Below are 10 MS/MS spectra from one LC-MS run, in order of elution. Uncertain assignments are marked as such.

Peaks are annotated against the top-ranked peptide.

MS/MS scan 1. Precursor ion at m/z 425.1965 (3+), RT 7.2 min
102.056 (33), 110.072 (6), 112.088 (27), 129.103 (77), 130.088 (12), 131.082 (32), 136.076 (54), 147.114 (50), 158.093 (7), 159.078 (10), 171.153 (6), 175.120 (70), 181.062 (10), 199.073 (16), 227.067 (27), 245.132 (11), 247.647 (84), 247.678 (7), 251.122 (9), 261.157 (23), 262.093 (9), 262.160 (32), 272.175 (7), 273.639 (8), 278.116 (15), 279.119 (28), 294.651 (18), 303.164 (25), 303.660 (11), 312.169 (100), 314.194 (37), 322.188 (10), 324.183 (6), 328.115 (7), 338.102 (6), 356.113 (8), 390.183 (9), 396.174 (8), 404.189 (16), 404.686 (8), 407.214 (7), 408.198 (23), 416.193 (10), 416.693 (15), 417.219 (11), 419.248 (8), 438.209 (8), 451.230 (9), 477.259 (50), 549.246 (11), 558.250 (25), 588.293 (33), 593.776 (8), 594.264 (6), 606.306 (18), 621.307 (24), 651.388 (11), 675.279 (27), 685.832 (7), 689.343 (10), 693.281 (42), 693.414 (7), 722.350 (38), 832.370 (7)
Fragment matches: 102.056 (E immonium), 110.072 (H immonium), 112.088 (R-NH3 immonium), 131.082 (a2), 158.093 (y1-NH3), 159.078 (b2), 175.120 (y1), 294.651 (y4²⁺), 322.188 (y2), 438.209 (y7²⁺), 451.230 (y3), 549.246 (y9-H2O²⁺), 558.250 (y9²⁺), 588.293 (y4), 593.776 (y10²⁺), 689.343 (y5)
Ranking:
#1 SASH[+15.9949]GETHEFR (prob. 40%)
#2 none of these (prob. 60%)
Observed mass: 1272.568 Da

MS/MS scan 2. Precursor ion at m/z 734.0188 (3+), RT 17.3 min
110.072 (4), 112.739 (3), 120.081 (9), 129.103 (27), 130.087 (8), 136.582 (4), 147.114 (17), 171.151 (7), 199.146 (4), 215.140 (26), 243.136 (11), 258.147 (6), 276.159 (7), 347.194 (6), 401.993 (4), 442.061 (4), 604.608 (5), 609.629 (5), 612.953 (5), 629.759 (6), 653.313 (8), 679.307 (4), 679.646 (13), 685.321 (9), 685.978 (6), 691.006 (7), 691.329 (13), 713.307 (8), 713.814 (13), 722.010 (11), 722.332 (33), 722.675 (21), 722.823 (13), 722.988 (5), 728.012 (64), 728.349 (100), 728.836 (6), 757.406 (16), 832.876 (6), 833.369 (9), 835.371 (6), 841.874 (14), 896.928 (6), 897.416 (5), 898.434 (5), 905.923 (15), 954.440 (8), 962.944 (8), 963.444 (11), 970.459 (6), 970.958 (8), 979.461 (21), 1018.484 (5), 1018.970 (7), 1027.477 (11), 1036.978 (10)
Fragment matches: 120.081 (F immonium), 129.103 (y1-H2O), 130.087 (y1-NH3), 147.114 (y1), 215.140 (a2), 243.136 (b2), 258.147 (y2-H2O), 276.159 (y2), 347.194 (y3), 629.759 (b10²⁺), 653.313 (y17³⁺), 691.006 (y18³⁺), 713.307 (b12-H2O²⁺), 713.814 (b12-NH3²⁺), 722.332 (b12²⁺), 728.012 (p-H2O³⁺), 728.349 (p-NH3³⁺), 757.406 (y7), 832.876 (y15-H2O²⁺), 833.369 (y15-NH3²⁺), 835.371 (b14²⁺), 841.874 (y15²⁺), 896.928 (y16-H2O²⁺), 897.416 (y16-NH3²⁺), 905.923 (y16²⁺), 954.440 (b17-NH3²⁺), 962.944 (b17²⁺), 963.444 (b17²⁺ iso1), 970.459 (y17-H2O²⁺), 970.958 (y17-NH3²⁺), 979.461 (y17²⁺), 1018.484 (b18-H2O²⁺), 1018.970 (b18-NH3²⁺), 1027.477 (b18²⁺)
Ranking:
#1 EIFKNQAMEEGKPEAIAEK and a calcium ion in place of two protons (+37.947 Da), position not fixed by the fragments (prob. 90%)
Protein: Elongation factor Ts (tsf, A0A4V0YQI2) | Location: 125-143 | Observed mass: 2199.035 Da

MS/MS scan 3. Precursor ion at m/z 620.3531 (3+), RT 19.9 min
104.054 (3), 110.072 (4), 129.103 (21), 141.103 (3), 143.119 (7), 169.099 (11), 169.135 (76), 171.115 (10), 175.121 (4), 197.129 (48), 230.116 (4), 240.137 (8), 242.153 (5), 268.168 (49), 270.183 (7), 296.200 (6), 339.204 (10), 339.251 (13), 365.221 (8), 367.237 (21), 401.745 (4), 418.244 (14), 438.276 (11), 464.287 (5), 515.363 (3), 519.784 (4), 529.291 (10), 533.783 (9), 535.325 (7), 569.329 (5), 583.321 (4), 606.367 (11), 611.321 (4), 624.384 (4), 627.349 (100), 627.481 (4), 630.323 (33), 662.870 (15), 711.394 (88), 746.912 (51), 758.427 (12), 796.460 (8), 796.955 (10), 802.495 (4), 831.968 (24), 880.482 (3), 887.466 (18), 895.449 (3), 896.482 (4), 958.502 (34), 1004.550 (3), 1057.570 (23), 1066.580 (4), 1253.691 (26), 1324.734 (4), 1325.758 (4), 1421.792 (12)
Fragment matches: 141.103 (int AP-CO), 143.119 (int VA-CO), 169.099 (int AP), 169.135 (a2), 171.115 (int VA), 175.121 (y1), 197.129 (b2), 240.137 (int APA), 242.153 (int AVA), 268.168 (b3), 270.183 (int VAV), 296.200 (int PVV), 339.204 (int AVAP), 365.221 (int PAPV), 367.237 (b4), 418.244 (y4), 438.276 (b5), 464.287 (int PAPVV), 529.291 (y10²⁺), 535.325 (b6), 606.367 (b7), 627.349 (y12²⁺), 630.323 (y6), 662.870 (y13²⁺), 711.394 (y14²⁺), 746.912 (y15²⁺), 758.427 (y7), 796.460 (y16²⁺), 796.955 (y16²⁺ iso1), 802.495 (b9), 831.968 (y17²⁺), 887.466 (y8), 958.502 (y9), 1057.570 (y10), 1253.691 (y12), 1324.734 (y13), 1421.792 (y14)
Ranking:
#1 PVAVAPAPVVAEKPDATAR (prob. 99%)
Molecular formula: C83H139N23O25 | Mass error: +3.3 ppm | Share of listed intensity explained: 88% | Bonds covered: 13 of 18 | Protein: Peptidoglycan-binding protein (C3Y92_01595, A0A4P6HG23) | Location: 117-135 | Observed mass: 1858.037 Da | Residues the ladder does not order: P1-V2, P8-V9, P14-D15, A16-A18

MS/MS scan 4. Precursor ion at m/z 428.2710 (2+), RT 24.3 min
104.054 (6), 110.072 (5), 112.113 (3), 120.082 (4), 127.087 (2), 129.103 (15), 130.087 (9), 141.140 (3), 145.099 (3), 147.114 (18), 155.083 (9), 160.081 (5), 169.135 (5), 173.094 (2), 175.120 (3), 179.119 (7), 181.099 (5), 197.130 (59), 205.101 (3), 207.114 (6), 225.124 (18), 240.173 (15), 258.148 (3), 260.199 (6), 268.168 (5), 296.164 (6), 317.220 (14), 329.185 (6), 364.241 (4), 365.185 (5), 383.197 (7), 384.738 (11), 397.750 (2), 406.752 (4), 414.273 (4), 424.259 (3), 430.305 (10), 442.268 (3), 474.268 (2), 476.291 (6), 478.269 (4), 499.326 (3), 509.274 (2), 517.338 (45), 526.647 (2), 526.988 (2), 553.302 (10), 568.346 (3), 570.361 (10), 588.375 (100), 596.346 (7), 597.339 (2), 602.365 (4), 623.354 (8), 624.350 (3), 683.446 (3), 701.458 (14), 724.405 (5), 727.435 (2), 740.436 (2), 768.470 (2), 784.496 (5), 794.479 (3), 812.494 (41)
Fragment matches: 127.087 (a2), 129.103 (y1-H2O), 130.087 (y1-NH3), 147.114 (y1), 155.083 (b2), 169.135 (int T[-18.0106]L-CO), 179.119 (int T[-18.0106]L-H2O), 197.130 (int T[-18.0106]L), 240.173 (a3), 258.148 (int SLG), 260.199 (y2), 268.168 (b3), 317.220 (y3), 329.185 (int ASLG), 430.305 (y4), 499.326 (y5-H2O), 517.338 (y5), 568.346 (a7), 570.361 (y6-H2O), 588.375 (y6), 596.346 (b7), 683.446 (y7-H2O), 701.458 (y7), 784.496 (y8)
Ranking:
#1 AT[-18.0106]LASLGLK (prob. 90%)
Molecular formula: C39H70N10O11 | Mass error: +5.7 ppm | Share of listed intensity explained: 63% | Bonds covered: 8 of 8 | Protein: 50S ribosomal protein L30 (C3Y92_14860, A0A4P6HMZ5) | Location: 21-29 | Observed mass: 854.527 Da | Residues the ladder does not order: none

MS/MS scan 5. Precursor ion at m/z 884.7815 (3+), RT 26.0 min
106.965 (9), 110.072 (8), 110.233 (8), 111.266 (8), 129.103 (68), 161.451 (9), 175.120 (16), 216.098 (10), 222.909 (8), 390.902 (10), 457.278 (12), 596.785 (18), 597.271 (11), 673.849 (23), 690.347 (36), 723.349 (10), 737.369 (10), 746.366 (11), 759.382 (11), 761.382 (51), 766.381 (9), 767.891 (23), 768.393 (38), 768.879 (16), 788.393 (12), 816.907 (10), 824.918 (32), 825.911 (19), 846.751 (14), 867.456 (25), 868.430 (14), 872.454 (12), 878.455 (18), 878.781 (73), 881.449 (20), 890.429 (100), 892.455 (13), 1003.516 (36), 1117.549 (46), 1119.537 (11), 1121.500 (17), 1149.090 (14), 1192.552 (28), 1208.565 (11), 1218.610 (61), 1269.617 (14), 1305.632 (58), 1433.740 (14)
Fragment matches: 175.120 (y1), 216.098 (int TN), 457.278 (int LKTN), 596.785 (b11²⁺), 673.849 (y12²⁺), 690.347 (y6), 759.382 (b14-NH3²⁺), 761.382 (y7), 767.891 (b14²⁺), 768.393 (b14²⁺ iso1), 824.918 (b15²⁺), 846.751 (y23³⁺), 872.454 (b16-H2O²⁺), 878.455 (p-H2O³⁺), 878.781 (p-NH3³⁺), 881.449 (b16²⁺), 890.429 (y8), 1003.516 (y9), 1117.549 (y10), 1121.500 (b10), 1192.552 (b11), 1218.610 (y11), 1269.617 (y23²⁺), 1305.632 (b12), 1433.740 (b13)
Ranking:
#1 IGGESNFREMALKTNIEASEEVAR isolated at M+1 (prob. 90%)
Molecular formula: C111H183N33O40S | Share of listed intensity explained: 71% | Bonds covered: 11 of 23 | Protein: Ribonuclease G (C3Y92_07700, A0A4P6I5T2) | Location: 320-343 | Observed mass: 2651.323 Da (M+1 peak) | Residues the ladder does not order: G2-M10, S19-A23

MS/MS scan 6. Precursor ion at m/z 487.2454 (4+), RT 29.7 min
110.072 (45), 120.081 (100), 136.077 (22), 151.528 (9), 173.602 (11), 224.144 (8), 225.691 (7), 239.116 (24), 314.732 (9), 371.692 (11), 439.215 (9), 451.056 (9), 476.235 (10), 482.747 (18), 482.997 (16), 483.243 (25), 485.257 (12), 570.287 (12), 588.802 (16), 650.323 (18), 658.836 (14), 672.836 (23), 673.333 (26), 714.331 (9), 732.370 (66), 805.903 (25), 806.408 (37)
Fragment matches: 110.072 (H immonium), 120.081 (F immonium), 136.077 (Y immonium), 239.116 (b2), 482.747 (p-H2O⁴⁺), 482.997 (p-NH3⁴⁺), 483.243 (b4), 485.257 (y3), 588.802 (y8²⁺), 650.323 (y10-NH3²⁺), 658.836 (y10²⁺), 732.370 (y11²⁺), 805.903 (y12²⁺), 806.408 (y12²⁺ iso1)
Ranking:
#1 HTPFFT[-18.0106]GYRPQFYFR (prob. 35%)
#2 none of these (prob. 65%)
Observed mass: 1944.952 Da

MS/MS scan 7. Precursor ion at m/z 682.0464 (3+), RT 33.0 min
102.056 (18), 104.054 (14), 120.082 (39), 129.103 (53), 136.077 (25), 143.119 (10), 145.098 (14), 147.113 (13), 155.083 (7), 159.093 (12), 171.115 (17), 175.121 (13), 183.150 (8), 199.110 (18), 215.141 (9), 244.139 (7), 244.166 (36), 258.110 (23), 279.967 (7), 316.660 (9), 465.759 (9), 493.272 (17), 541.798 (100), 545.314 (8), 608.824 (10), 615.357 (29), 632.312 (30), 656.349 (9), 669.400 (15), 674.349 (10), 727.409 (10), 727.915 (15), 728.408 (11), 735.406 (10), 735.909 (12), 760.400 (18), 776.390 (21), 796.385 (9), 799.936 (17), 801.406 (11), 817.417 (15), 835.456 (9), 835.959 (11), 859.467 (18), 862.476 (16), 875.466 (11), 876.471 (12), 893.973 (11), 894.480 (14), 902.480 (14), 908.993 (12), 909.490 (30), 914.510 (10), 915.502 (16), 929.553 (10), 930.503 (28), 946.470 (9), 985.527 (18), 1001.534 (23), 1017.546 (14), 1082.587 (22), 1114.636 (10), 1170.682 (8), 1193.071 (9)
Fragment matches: 102.056 (E immonium), 120.082 (F immonium), 175.121 (y1), 465.759 (b8²⁺), 735.406 (y13²⁺), 735.909 (y13²⁺ iso1), 760.400 (y6), 799.936 (y14²⁺), 817.417 (b7), 859.467 (y7), 930.503 (b8), 1001.534 (y9), 1114.636 (b10)
Ranking:
#1 KIGFEP[+15.9949]ELLAAVDEVNKR (prob. 65%)
#2 none of these (prob. 35%)
Observed mass: 2043.117 Da

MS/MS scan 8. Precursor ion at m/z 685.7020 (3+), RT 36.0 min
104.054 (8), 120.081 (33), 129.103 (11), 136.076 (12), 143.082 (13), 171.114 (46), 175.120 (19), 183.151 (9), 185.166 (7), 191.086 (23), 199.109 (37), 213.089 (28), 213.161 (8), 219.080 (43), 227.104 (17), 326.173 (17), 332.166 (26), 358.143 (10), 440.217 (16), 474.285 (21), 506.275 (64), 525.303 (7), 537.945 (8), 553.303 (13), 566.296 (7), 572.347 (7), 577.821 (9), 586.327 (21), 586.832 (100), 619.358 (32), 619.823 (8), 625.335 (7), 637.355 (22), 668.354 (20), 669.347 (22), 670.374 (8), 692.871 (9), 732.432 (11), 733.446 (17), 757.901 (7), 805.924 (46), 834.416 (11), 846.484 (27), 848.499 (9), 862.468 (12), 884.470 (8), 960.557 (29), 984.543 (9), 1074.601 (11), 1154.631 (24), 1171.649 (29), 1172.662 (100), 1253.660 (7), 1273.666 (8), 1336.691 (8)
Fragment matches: -
Ranking: no confident match
Observed mass: 2054.084 Da

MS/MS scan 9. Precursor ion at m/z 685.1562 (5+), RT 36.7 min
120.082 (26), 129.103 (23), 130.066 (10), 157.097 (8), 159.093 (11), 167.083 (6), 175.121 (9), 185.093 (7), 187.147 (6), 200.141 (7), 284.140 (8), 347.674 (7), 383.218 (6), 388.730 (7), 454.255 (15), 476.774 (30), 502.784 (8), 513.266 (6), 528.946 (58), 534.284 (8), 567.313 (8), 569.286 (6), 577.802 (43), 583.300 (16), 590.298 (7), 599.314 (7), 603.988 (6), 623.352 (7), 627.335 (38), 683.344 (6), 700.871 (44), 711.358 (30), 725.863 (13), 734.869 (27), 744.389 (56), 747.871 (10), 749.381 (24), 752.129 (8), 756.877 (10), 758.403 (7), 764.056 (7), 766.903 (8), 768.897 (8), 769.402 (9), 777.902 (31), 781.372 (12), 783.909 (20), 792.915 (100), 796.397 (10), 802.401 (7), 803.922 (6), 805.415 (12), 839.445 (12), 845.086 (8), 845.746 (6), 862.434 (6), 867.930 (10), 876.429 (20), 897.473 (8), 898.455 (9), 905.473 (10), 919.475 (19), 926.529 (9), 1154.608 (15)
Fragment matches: 120.082 (F immonium), 157.097 (int PS-CO), 159.093 (W immonium), 167.083 (int PS-H2O), 175.121 (y1), 185.093 (int PS), 200.141 (b2), 284.140 (int PW), 347.674 (y6-NH3²⁺), 383.218 (y3), 388.730 (b7²⁺), 454.255 (y4), 476.774 (y8²⁺), 502.784 (b9²⁺), 528.946 (y14³⁺), 534.284 (y9²⁺), 569.286 (y10-NH3²⁺), 577.802 (y10²⁺), 583.300 (y5), 623.352 (b11²⁺), 627.335 (y11²⁺), 700.871 (y12²⁺), 711.358 (y6), 744.389 (y13²⁺), 749.381 (b13²⁺), 764.056 (y20³⁺), 768.897 (b14-H2O²⁺), 769.402 (b14-NH3²⁺), 777.902 (b14²⁺), 783.909 (y14-H2O²⁺), 792.915 (y14²⁺), 839.445 (y7), 845.086 (y22³⁺), 919.475 (b16²⁺), 1154.608 (y10)
Ranking:
#1 AKHQTPLLDQLETGPWPSFVSDIKQEAAHR with a sodium ion in place of a proton (+21.982 Da) (unlocalised) (prob. 90%)
Protein: Dissimilatory-type sulfite reductase subunit alpha (dsrA, A0A4P6I528) | Location: 2-31 | Observed mass: 3420.745 Da

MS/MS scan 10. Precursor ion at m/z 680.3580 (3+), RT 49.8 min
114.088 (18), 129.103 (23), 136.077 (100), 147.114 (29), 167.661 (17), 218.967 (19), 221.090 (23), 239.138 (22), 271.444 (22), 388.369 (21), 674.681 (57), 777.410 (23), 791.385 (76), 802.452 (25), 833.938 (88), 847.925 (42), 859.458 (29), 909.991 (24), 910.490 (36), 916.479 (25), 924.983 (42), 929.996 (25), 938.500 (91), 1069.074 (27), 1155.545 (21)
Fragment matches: -
Ranking: unassigned
Observed mass: 2038.052 Da

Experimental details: Conditions of this sample: material: cells; genotype: wild type; treatment: electron donor: ethanol; dose: 20 mM; medium: sulfate basal medium with cobalt and vitamin B12; time: mid-exponential phase. The enzyme used for digestion was trypsin. These are HCD spectra acquired on Orbitrap Exploris 480.